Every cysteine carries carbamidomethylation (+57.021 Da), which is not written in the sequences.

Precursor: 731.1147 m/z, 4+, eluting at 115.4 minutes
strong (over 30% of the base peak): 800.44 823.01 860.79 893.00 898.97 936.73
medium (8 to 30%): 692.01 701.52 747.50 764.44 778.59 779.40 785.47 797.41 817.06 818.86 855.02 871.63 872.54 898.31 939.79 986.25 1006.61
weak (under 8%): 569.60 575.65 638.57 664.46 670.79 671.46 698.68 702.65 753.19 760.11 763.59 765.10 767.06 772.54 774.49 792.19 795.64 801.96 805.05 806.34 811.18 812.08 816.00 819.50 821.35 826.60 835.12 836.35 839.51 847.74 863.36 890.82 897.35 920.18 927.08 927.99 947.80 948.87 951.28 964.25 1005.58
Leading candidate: DLNILNHMVETNAEYLM(ox)ELTNKTKA
How sure: 0.98
Chemical formula: C125H205N33O43S2
Bond coverage: 6 of 24
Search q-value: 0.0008
Organism: Schizosaccharomyces pombe
Residues the ladder does not order: D1-N3, L5-H7, E10-N12, A13-A25
Annotation: 823.01 is y21^3 | 860.79 is y22^3 | 936.73 is y16^2 | 701.52 is y18^3 | 764.44 is y13^2 | 986.25 is y17^2

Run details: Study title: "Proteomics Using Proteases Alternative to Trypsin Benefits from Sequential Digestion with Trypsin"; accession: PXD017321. The sample was obtained from Schizosaccharomyces pombe OY26. Experimental condition: strain: oy26; material: whole cell lysate; extract: in-gel digest with AspN. Peptides were produced with Asp-N as the protease. Spectra were recorded on LTQ Orbitrap Elite using CID fragmentation. Fragments were measured at unit resolution, so match them within 0.5 m/z.